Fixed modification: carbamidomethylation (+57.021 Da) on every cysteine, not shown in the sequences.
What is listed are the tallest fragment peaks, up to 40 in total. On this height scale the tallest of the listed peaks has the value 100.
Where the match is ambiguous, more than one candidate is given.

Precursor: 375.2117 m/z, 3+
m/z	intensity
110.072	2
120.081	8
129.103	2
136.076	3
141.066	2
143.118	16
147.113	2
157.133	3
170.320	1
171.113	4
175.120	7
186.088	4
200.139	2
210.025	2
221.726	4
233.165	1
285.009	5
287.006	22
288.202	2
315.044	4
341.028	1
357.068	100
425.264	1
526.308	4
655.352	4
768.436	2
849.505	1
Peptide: AVANLETHLR, 0.98
Elemental formula: C48H82N16O15; Backbone bonds with an ion: 7 of 9; Precursor neutral mass: 1122.613 Da
Marked peaks: 175.12 y1, 288.20 y2, 425.26 y3, 526.31 y4, 655.35 y5, 768.44 y6, 171.11 b2, 143.12 a2, 110.07 imm H

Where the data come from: Protease for the digest: trypsin. Acquired on Orbitrap Fusion. These are deconvoluted peaks, so an ion of higher charge, the precursor included, can appear at its 1+ m/z.